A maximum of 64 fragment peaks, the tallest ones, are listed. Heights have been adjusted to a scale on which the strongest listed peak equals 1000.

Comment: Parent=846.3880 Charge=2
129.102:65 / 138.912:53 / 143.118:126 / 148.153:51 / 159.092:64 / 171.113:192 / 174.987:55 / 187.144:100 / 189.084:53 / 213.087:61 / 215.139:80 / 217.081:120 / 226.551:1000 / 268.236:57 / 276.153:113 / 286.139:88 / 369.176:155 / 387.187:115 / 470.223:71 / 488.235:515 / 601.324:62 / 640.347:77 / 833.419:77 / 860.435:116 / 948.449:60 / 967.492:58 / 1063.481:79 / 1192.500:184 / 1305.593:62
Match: GLDTIEDDMTLPDEK
P(correct): 99%
Runners-up: none
Modifications: none
Mass error: +0.4 ppm
Matched intensity: 59%
Bond coverage: 10 of 14
Neutral mass: 1690.761 Da
Residues whose order the peaks leave open: G1-L2, M9-T10, P12-D13, E14-K15
Matched peaks:
| m/z | ion |
|---|---|
| 488.235 | y4 |
| 171.113 | b2 |
| 1192.500 | y10 |
| 369.176 | b4-H2O |
| 143.118 | a2 |
| 217.081 | int. DT |
| 387.187 | b4 |
| 276.153 | y2 |
| 187.144 | int. TI-CO |
| 286.139 | b3 |
| 215.139 | int. TI |
| 1063.481 | y9 |
| 833.419 | y7 |
| 470.223 | y4-H2O |
| 129.102 | y1-H2O |
| 601.324 | y5 |
| 1305.593 | y11 |
| 213.087 | int. PD |
| 948.449 | y8 |

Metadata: The sample comes from Fomitopsis pinicola. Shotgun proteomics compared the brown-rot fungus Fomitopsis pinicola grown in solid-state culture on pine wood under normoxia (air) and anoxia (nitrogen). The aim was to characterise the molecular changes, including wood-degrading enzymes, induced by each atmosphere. The proteins had been digested by trypsin. Instrument: Orbitrap Exploris 480.